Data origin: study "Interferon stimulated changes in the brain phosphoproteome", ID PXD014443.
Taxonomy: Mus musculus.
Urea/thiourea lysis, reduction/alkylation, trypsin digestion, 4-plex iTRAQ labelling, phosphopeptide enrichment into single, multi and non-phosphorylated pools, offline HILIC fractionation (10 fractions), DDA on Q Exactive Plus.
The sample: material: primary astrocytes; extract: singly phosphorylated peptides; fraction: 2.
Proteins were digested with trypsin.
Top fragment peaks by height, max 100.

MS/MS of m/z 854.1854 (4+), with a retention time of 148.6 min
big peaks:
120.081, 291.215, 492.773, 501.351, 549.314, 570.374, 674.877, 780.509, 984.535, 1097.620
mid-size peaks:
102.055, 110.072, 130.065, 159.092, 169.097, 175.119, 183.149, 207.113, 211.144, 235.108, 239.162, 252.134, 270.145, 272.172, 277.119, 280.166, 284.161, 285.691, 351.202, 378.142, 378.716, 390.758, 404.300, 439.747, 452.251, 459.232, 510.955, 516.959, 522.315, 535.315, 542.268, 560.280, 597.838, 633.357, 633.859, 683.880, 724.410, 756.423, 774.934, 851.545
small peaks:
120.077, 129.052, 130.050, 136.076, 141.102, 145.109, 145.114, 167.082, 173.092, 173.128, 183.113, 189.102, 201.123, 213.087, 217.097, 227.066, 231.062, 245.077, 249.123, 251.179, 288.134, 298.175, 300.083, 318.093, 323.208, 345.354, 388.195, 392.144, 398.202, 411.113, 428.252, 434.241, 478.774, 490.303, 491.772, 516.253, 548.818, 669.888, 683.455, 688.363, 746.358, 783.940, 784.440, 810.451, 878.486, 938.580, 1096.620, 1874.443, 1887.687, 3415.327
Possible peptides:
* [+144.1021]-HK[+144.1021]SDVEIPATVTAFSFEDDSAPLS[+79.9663]PLK[+144.1021]	very high, 99%
Mods: an iTRAQ 4-plex tag on the N-terminus, an iTRAQ 4-plex tag on K2, phosphorylation on S24 and an iTRAQ 4-plex tag on K27
Formula: C142[13C]9H238N34[15N]3O50P
Mass error: -1.3 ppm
Share of listed intensity explained: 76%
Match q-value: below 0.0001
Protein's organism: Mus musculus
Observed mass: 3412.712 Da
What each peak is: 291.215 [y1], 404.300 [y2], 501.351 [y3], 251.179 [y3^2], 878.486 [y6], 439.747 [y6^2], 756.423 [b4], 378.716 [b4^2], 428.252 [b5^2], 984.535 [b6], 492.773 [b6^2], 1097.620 [b7], 549.314 [b7^2], 597.838 [b8^2], 633.357 [b9^2], 683.880 [b10^2], 783.940 [b12^2], 570.374 [y4-98], 285.691 [y4-98^2], 683.455 [y5-98], 780.509 [y6-98], 390.758 [y6-98^2], 851.545 [y7-98], 938.580 [y8-98], 674.877 [b10-18^2], 724.410 [b11-18^2], 774.934 [b12-18^2], 810.451 [b13-18^2], 141.102 [internal PA-28], 169.097 [internal PA], 173.092 [internal AT], 173.128 [internal TV-28], 183.113 [internal TV-18], 183.149 [internal IP-28], 201.123 [internal TV], 207.113 [internal FS-28], 211.144 [internal IP], 217.097 [internal FS-18], 227.066 [internal ED-18], 231.062 [internal DD], 235.108 [internal FS], 245.077 [internal ED], 249.123 [internal FE-28], 252.134 [internal PAT-18], 270.145 [internal PAT], 277.119 [internal FE], 300.083 [internal DDS-18], 318.093 [internal DDS], 378.142 [internal PLS[+79.9663]], 392.144 [internal FED], 102.055 [immonium E], 110.072 [immonium H], 120.081 [immonium F], 145.109 [tag ion], 784.440 [b12^2+i]